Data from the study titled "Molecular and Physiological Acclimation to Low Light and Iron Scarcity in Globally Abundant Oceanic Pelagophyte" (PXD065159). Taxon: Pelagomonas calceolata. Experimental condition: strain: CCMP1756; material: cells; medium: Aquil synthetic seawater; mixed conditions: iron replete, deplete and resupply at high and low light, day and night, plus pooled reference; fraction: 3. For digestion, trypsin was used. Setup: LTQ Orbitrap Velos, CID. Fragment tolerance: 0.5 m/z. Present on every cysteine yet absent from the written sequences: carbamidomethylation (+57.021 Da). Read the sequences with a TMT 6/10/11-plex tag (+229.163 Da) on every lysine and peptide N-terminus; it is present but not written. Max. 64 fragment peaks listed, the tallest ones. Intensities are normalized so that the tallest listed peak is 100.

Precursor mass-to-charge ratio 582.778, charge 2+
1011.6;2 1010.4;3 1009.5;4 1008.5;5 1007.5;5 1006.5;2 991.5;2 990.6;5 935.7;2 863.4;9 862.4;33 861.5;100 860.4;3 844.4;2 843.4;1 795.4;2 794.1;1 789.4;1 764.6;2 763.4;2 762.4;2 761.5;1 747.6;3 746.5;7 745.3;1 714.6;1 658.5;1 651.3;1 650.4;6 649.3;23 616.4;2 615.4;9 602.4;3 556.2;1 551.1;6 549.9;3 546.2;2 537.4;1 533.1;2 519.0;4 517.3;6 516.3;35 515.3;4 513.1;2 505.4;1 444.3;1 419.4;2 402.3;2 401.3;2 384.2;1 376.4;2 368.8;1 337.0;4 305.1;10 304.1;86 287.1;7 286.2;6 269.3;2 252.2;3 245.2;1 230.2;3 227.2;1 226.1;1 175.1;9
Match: GNDVMDER, probability 99%
PTMs: only the fixed ones
Monoisotopic mass: 1163.5444 Da
Cleavages seen: 4 of 7
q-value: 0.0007
Neutral mass: 1163.541 Da
Labelled peaks:
1011.6;2[n/a] 1010.4;3[n/a] 1009.5;4[n/a] 1008.5;5[n/a] 1007.5;5[n/a] 1006.5;2[n/a] 991.5;2[b7 iso1] 990.6;5[b7] 935.7;2[n/a] 863.4;9[n/a] 862.4;33[b6 iso1] 861.5;100[b6] 860.4;3[y7-18] 844.4;2[b6-17] 843.4;1[n/a] 795.4;2[n/a] 794.1;1[n/a] 789.4;1[n/a] 764.6;2[n/a] 763.4;2[n/a] 762.4;2[n/a] 761.5;1[n/a] 747.6;3[n/a] 746.5;7[n/a] 745.3;1[n/a] 714.6;1[n/a] 658.5;1[n/a] 651.3;1[n/a] 650.4;6[y5 iso1] 649.3;23[y5] 616.4;2[b4 iso1] 615.4;9[b4] 602.4;3[n/a] 556.2;1[n/a] 551.1;6[n/a] 549.9;3[n/a] 546.2;2[n/a] 537.4;1[n/a] 533.1;2[n/a] 519.0;4[n/a] 517.3;6[b3 iso1] 516.3;35[b3] 515.3;4[n/a] 513.1;2[n/a] 505.4;1[n/a] 444.3;1[n/a] 419.4;2[n/a] 402.3;2[n/a] 401.3;2[n/a] 384.2;1[n/a] 376.4;2[n/a] 368.8;1[n/a] 337.0;4[n/a] 305.1;10[n/a] 304.1;86[y2] 287.1;7[n/a] 286.2;6[y2-18] 269.3;2[n/a] 252.2;3[n/a] 245.2;1[n/a] 230.2;3[n/a] 227.2;1[n/a] 226.1;1[n/a] 175.1;9[y1]